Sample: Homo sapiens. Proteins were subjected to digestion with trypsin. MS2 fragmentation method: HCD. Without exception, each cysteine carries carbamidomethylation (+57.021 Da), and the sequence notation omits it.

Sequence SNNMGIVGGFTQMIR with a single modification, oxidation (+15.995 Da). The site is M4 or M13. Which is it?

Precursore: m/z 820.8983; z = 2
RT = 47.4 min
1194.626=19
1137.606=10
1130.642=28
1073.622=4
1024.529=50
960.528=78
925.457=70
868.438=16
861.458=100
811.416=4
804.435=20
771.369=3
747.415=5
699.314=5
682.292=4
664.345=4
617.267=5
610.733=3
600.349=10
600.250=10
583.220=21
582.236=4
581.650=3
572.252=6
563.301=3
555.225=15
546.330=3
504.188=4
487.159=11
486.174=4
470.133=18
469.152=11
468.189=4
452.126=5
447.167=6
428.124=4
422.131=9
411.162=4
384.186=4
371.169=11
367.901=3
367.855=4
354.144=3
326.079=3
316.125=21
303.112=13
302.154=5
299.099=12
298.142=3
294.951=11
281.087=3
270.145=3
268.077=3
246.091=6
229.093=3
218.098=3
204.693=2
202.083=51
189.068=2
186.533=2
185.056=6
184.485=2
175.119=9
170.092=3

Ion evidence (y8 at 925.457, y9 at 1024.529 and y11 at 1194.626) fits M13, not M4. Answer: M13 (SNNMGIVGGFTQM[Oxidation]IR).

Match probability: 99%
Fragment ions: 175.119 y1 | 185.056 b2-NH3 | 189.068 internal-MG | 202.083 b2 | 218.098 internal-NM-CO | 229.093 internal-NN | 246.091 internal-NM | 299.099 b3-NH3 | 302.154 internal-MGI | 303.112 internal-NMG | 316.125 b3 | 447.167 b4 | 486.174 b5-H2O | 487.159 b5-NH3 | 504.188 b5 | 563.301 y4 | 600.250 b6-NH3 | 600.349 y5-CH4SO | 617.267 b6 | 664.345 y5 | 699.314 b7-NH3 | 747.415 y6-CH4SO | 804.435 y7-CH4SO | 811.416 y6 | 861.458 y8-CH4SO | 868.438 y7 | 925.457 y8 | 960.528 y9-CH4SO | 1024.529 y9 | 1137.606 y10 | 1194.626 y11